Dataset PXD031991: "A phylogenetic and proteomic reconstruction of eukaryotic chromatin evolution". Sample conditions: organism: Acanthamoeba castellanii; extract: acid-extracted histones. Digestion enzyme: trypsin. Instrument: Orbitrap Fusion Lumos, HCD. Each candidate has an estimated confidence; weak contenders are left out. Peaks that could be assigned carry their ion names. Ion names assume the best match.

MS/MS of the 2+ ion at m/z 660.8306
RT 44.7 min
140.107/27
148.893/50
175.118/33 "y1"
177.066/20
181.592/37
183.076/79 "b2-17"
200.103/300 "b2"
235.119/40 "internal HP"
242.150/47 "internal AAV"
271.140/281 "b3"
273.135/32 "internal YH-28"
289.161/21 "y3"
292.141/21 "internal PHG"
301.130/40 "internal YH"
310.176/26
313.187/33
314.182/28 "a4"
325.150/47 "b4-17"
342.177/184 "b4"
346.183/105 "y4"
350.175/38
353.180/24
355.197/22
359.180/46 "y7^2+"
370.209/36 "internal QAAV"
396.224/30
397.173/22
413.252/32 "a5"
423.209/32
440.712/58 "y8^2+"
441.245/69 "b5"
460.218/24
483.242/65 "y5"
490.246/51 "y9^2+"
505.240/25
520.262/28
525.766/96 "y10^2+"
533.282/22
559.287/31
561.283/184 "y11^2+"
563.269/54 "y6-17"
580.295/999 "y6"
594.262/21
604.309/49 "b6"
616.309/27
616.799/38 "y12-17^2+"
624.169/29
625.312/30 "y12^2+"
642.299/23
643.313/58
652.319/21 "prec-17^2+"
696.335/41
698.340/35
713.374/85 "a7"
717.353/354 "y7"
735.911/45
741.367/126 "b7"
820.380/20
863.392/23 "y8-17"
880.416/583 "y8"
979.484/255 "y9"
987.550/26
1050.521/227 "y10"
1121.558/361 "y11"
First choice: AQAAVYHPHGGGR - high
Elemental formula: C57H85N21O16
Calculated monoisotopic mass: 1319.6483 Da
Mass error: -1.3 ppm
Cleavages seen: 11 of 12
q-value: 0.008
Protein: Large ribosomal subunit protein uL2 (rpl2p, A0A060HNR3)
Observed mass: 1319.647 Da
Termini: one end was not made by the enzyme